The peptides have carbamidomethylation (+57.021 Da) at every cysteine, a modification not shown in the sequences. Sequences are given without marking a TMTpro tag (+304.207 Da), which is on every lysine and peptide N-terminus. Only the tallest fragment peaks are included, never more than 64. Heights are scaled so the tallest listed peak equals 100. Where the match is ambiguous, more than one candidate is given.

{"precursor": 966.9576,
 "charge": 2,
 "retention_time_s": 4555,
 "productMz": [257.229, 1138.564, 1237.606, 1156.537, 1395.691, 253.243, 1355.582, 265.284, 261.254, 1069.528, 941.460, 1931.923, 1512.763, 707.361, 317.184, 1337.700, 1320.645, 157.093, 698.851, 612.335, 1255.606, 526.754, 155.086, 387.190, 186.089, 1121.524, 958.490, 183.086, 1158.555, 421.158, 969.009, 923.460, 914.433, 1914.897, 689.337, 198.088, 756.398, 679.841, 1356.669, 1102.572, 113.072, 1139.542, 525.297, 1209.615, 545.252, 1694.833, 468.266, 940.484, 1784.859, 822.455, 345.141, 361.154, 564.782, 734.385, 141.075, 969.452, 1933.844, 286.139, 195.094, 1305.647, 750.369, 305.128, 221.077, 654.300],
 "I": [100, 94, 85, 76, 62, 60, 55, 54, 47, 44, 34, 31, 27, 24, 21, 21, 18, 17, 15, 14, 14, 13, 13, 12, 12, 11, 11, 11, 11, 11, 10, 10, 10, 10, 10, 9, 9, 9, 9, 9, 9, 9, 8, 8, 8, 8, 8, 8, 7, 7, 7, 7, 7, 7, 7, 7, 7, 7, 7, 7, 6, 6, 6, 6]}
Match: YGSGSGQQSVTGVEASD (99%)
Mods: only the fixed ones; Calculated mass: 1931.9033 Da; Explained intensity: 43%; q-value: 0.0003; Precursor neutral mass: 1931.901 Da; Stretches of unproven order: Y1-G2, G4-S5, G6-Q7, G12-V13, E14-A15, S16-D17
Peaks accounted for: b9-H2O at 1138.56; b10-H2O at 1237.61; b9 at 1156.54; b12-H2O at 1395.69; b8 at 1069.53; b7 at 941.46; b13 at 1512.76; b3 at 612.34; b10 at 1255.61; int(TGVE) at 387.19; int(GQ) at 186.09; y4 at 421.16; b7-H2O at 923.46; b5 at 756.40; b11 at 1356.67; b9-NH3 at 1139.54; b2 at 525.30; b15-H2O at 1694.83; int(GVE) at 286.14; y2 at 221.08

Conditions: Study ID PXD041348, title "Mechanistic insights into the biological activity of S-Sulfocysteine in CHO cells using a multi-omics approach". The biological source of the sample is Cricetulus griseus. The sample: run type: fraction series; strain: CHO-K1 GS; material: cells; extract: tryptic peptides, high pH reversed-phase fraction; fraction: fraction 1. Digest: trypsin. MS used: timsTOF Pro.